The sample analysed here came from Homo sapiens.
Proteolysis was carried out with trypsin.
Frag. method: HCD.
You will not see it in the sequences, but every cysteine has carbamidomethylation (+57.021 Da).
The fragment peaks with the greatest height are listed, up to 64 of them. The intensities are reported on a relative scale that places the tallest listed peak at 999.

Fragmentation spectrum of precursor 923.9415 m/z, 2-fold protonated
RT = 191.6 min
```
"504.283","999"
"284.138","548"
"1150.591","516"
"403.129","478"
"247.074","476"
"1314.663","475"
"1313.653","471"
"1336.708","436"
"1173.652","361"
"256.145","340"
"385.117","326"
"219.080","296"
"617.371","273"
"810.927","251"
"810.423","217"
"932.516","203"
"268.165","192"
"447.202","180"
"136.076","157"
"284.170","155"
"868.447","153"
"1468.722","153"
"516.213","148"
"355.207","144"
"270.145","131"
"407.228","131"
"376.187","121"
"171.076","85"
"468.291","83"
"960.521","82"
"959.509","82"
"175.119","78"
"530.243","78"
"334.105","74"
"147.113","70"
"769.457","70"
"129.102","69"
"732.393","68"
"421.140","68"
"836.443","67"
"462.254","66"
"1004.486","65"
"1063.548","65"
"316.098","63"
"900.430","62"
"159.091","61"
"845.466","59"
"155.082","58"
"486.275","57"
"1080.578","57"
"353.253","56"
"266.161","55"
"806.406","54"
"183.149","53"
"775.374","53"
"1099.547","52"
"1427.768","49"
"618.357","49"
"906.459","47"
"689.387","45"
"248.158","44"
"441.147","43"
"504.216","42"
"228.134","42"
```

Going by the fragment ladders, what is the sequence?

The precursor's neutral mass is 1845.868 Da, given m/z 923.9415 and charge 2+.

y ions in order from the C-terminus, measured from water plus a proton (19.018):
y1 147.113: +128.095 = K
y2 284.170: +137.057 = H
y3 355.207: +71.037 = A
y4 468.291: +113.084 = L/I
y 769.457: +301.166 = a gap of unknown composition
y 932.516: +163.059 = Y
y 1063.548: +131.032 = M
y 1150.591: +87.043 = S
y 1313.653: +163.062 = Y
What remains between the final y ion and the whole peptide (MH+)? 533.22 = a gap of unknown composition

Start at 1.007 (a proton) and follow the b series from the N-terminus:
b2 247.074: +246.067 = a mass that would fit D + M
b3 334.105: +87.031 = S
b4 421.140: +87.035 = S

Between the cleavages of b 421.140 and y 1313.653, by the precursor mass: 113.09 = L/I

What the steps support is {246.067}SSLYSMY{301.166}LAHK; they leave the rest open. L stands for leucine or isoleucine, which have the same mass.

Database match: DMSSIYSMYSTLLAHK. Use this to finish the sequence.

246.067: DM, 246.067 by calculation
301.166: STL, 301.164 by calculation
Total: 1845.864 Da calculated, 1845.868 Da from the precursor.

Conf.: 0.99
Peak assignments: 129.102 = y1-H2O, 136.076 = immonium Y, 147.113 = y1, 219.080 = a2, 247.074 = b2, 266.161 = y2-H2O, 284.170 = y2, 316.098 = b3-H2O, 334.105 = b3, 355.207 = y3, 403.129 = b4-H2O, 421.140 = b4, 468.291 = y4, 516.213 = b5-H2O, 769.457 = y7, 932.516 = y8, 1063.548 = y9, 1150.591 = y10, 1313.653 = y11, 1314.663 = y11 isotope